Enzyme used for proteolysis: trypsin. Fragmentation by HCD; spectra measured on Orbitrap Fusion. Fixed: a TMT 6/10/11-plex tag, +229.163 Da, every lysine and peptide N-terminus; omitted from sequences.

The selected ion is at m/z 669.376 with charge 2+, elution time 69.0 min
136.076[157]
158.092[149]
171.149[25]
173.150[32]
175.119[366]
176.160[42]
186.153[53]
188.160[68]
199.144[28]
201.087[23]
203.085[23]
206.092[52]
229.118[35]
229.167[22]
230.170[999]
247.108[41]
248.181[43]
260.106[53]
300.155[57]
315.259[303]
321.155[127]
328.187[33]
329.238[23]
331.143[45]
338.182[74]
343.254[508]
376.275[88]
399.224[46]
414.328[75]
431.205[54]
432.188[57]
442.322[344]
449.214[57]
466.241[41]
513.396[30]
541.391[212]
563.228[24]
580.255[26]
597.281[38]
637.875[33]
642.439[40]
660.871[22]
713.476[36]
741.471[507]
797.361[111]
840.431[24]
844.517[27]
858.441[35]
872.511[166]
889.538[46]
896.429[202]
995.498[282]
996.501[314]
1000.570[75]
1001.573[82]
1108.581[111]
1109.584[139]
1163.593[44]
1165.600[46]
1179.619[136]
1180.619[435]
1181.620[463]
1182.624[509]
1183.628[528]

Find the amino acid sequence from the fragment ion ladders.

The precursor sits at m/z 669.376 with charge 2+, so the neutral mass is 1336.737 Da.

Series: y; read from: C-terminus; start: water plus a proton (19.018):
y1 175.119: +156.101 = R
y2 338.182: +163.063 = Y
y3 466.241: +128.059 = Q
y4 597.281: +131.040 = M
y6 797.361: +200.080 = a gap consistent with A + E, or C + P
y7 896.429: +99.068 = V
y8 995.498: +99.069 = V
MH+ minus the last y ion: 342.25 = L/I with the terminal +229.16

Starting from a proton (1.007), the b series reads from the N-terminus:
b1 343.254: +342.247 = L/I with the terminal +229.16
b2 442.322: +99.068 = V
b3 541.391: +99.069 = V
b5 741.471: +200.080 = a gap consistent with A + E, or C + P
b6 872.511: +131.040 = M
b7 1000.570: +128.059 = Q
Gap from the last b ion to MH+ - H2O: 319.16 = a gap consistent with R + Y

From these steps alone: LVV{200.080}MQYR. L = Leu or Ile.

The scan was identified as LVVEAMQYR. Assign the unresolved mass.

Gap 200.080 -> EA (200.080)
Calculated mass 1336.738 Da; observed 1336.737 Da.

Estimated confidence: 0.99
Annotation:
intact tag: 230.170
b1: 343.254
b5: 741.471
y1: 175.119
b2: 442.322
y8 iso1: 996.501
a1: 315.259
y8: 995.498
b3: 541.391
y7: 896.429
b6: 872.511
imm(Y): 136.076
y1-NH3: 158.092
y2-NH3: 321.155
y6: 797.361
b7 iso1: 1001.573
b7: 1000.570
a2: 414.328
y2: 338.182
y3-NH3: 449.214
internal VEA: 300.155
internal MQ: 260.106
internal VVEA: 399.224
internal AMQ: 331.143
y3: 466.241
y4: 597.281
a5: 713.476
internal VE: 229.118
internal VVE: 328.187
a3: 513.396
internal VV: 199.144
a6: 844.517
y4-NH3: 580.255
internal VV-CO: 171.149
internal AM: 203.085
internal EA: 201.087